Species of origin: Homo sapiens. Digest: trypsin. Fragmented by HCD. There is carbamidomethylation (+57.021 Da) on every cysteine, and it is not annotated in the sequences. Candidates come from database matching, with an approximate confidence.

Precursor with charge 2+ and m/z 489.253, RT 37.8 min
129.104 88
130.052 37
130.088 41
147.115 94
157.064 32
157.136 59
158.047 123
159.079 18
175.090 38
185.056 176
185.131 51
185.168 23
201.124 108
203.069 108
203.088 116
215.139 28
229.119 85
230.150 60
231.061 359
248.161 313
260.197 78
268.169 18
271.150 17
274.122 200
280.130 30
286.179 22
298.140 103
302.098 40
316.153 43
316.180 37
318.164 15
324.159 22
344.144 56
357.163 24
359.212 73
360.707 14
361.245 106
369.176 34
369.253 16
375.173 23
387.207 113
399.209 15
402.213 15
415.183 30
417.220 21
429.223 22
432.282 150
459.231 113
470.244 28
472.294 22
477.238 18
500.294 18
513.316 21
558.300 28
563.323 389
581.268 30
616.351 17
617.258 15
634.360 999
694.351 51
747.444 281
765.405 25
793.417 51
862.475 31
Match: N(deam)DIAMAITK, probability 99%
PTMs: deamidation on N1; Chemical formula: C41H72N10O15S; Calculated monoisotopic mass: 976.4899 Da; Cleavages seen: 8 of 8; From protein: Nuclear transcription factor Y subunit gamma (NFYC, Q13952); Organism: Homo sapiens; Precursor neutral mass: 976.491 Da; Order not shown by the fragments: none
Annotated peaks:
y1-NH3 130.088
y1 147.115
int(DI-CO) 201.124
a2 203.069
int(IT) 215.139
int(DI) 229.119
y2-H2O 230.150
b2 231.061
y2 248.161
int(AMA) 274.122
int(AIT) 286.179
a3 316.153
b3 344.144
y3 361.245
int(IAMA) 387.207
b4 415.183
int(MAIT) 417.220
y4 432.282
y5 563.323
y6-H2O 616.351
b6 617.258
y6 634.360
y7 747.444
y8 862.475